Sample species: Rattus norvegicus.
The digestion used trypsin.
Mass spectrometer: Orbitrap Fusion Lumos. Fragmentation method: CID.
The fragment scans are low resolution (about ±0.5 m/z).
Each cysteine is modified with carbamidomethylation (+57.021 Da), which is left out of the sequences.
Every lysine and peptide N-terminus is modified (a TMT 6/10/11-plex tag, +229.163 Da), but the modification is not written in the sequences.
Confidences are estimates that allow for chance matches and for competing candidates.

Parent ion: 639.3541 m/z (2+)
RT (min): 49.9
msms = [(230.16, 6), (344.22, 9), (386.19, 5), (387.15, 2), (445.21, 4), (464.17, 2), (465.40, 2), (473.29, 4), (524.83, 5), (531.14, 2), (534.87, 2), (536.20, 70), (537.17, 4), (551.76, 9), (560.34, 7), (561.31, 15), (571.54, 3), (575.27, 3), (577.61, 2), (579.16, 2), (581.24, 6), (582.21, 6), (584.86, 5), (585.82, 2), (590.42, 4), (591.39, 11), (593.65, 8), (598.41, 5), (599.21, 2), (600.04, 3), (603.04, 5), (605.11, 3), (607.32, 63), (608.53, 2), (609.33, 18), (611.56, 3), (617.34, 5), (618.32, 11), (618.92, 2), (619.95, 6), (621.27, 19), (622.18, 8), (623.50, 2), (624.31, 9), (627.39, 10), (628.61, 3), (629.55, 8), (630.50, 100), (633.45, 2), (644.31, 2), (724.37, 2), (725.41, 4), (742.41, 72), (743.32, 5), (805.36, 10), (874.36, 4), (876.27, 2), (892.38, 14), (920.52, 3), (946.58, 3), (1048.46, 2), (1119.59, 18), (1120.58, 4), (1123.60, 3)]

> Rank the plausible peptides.
RSPGDCK [0.85]

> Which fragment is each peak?
m/z 386.19: b1
m/z 445.21: a2
m/z 473.29: b2
m/z 536.20: y2
m/z 537.17: y2 M+1
m/z 609.33: b4-H2O
m/z 627.39: b4
m/z 630.50: p-H2O²⁺
m/z 724.37: b5-H2O
m/z 725.41: b5-NH3
m/z 742.41: b5
m/z 743.32: b5 M+1
m/z 805.36: y5
m/z 892.38: y6

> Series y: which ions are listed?
y2, y5 and y6.

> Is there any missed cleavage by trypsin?
Yes; the enzyme missed 1, after R1.

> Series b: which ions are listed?
b1, b2, b4 and b5.

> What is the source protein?
Serpin family F member 2 (Serpinf2, A0A8I6AQI7), residues 135 to 141 (other genes whose proteins hold it: 1).